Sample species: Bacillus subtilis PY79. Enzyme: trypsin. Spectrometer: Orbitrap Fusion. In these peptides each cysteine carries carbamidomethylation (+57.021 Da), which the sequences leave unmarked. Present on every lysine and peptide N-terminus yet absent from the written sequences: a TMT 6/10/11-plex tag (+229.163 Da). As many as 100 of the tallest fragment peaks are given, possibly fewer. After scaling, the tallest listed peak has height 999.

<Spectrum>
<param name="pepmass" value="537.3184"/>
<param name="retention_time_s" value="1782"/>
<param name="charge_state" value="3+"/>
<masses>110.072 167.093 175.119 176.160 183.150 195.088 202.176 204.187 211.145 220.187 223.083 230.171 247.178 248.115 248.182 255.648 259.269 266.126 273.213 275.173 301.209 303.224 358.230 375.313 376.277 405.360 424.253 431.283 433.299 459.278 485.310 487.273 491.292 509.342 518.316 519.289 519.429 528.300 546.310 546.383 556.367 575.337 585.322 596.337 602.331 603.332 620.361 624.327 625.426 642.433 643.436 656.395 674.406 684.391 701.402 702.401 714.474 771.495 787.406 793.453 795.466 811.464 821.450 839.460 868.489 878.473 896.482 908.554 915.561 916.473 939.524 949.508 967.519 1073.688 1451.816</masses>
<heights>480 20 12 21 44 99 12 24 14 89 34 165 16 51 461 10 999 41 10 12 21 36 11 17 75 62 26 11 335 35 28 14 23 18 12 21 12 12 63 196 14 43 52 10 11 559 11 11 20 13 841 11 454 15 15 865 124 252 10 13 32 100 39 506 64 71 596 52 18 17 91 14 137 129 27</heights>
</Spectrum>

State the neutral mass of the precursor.
Subtract 1.00728 from the m/z and multiply the result by 3: 1608.933 Da.

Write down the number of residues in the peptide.
It contains 13 residues.

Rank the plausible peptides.
AGTSGVHGAPLGK (prob. 99%)

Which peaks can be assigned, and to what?
110.07 = immonium H | 167.09 = HG-CO internal | 183.15 = PL-CO internal | 195.09 = HG internal | 211.15 = PL internal | 230.17 = tag ion | 266.13 = HGA internal | 273.21 = a1+ | 301.21 = b1+ | 358.23 = b2+ | 376.28 = y1+ | 431.28 = a3+ | 433.30 = y2+ | 459.28 = b3+ | 518.32 = a4+ | 528.30 = b4-H2O+ | 546.31 = b4+ | 546.38 = y3+ | 575.34 = a5+ | 585.32 = b5-H2O+ | 603.33 = b5+ | 625.43 = y4-H2O+ | 643.44 = y4+ | 674.41 = a6+ | 684.39 = b6-H2O+ | 702.40 = b6+ | 714.47 = y5+ | 771.50 = y6+ | 811.46 = a7+ | 821.45 = b7-H2O+ | 839.46 = b7+ | 868.49 = a8+ | 878.47 = b8-H2O+ | 896.48 = b8+ | 908.55 = y7+ | 939.52 = a9+ | 949.51 = b9-H2O+ | 967.52 = b9+

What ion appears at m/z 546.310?
Ion: b4+. m/z: 546.310. Corresponds to the first 4 residues (AGTS), charge 1+.

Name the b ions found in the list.
b1, b2, b3, b4, b5, b6, b7, b8 and b9.

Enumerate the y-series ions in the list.
y1, y2, y3, y4, y5, y6 and y7.

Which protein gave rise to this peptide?
Transketolase (tkt, P45694), residues 256 to 268.